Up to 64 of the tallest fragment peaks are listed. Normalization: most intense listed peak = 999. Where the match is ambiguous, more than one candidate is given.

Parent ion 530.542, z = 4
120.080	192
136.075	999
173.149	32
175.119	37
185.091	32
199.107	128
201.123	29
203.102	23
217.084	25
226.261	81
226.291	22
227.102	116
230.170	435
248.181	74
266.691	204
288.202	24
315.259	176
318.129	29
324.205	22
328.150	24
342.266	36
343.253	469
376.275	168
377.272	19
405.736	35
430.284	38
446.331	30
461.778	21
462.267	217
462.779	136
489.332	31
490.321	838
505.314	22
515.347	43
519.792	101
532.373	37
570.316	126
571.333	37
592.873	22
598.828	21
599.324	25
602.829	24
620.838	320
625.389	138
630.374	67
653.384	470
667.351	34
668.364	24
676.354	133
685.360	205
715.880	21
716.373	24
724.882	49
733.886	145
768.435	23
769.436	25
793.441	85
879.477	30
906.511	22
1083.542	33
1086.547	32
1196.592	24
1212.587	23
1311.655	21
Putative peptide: (tmt)-IFYPETTDIYDRK(tmt)
Confidence: confident, 99%
Other contenders: none
Molecular formula: C93[13C]8H153N19[15N]2O28
Share of listed intensity explained: 82%
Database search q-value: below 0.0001
Precursor neutral mass: 2118.139 Da
What each peak is: 136.075 Imm-Y, 490.321 b2, 653.384 b3, 343.253 b1, 230.170 whole tag, 620.838 y8++, 685.360 y9++, 266.691 y2++, 120.080 Imm-F, 315.259 a1, 376.275 y1, 733.886 y10++, 625.389 a3, 676.354 y9-H2O++, 199.107 int. PE-CO, 570.316 y7++, 227.102 int. PE, 519.792 y6++, 793.441 y4-NH3, 630.374 y3-NH3, 724.882 y10-H2O++, 515.347 y2-NH3, 532.373 y2, 405.736 y4++, 185.091 int. TT-H2O, 879.477 b5, 318.129 int. TTD, 328.150 int. PET, 1196.592 b8, 203.102 int. TT, 324.205 y3++

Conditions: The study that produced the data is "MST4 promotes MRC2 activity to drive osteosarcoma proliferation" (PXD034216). The material is from Homo sapiens. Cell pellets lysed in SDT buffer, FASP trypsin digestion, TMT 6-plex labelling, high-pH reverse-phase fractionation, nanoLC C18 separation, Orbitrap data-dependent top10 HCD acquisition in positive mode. Recorded for this sample: strain: SaOS-2; material: osteosarcoma cells; tmt mix: MST4 overexpression and empty vector control, three replicates each. Digestion was done with trypsin. Fragment spectra were generated by HCD and measured on Orbitrap Fusion.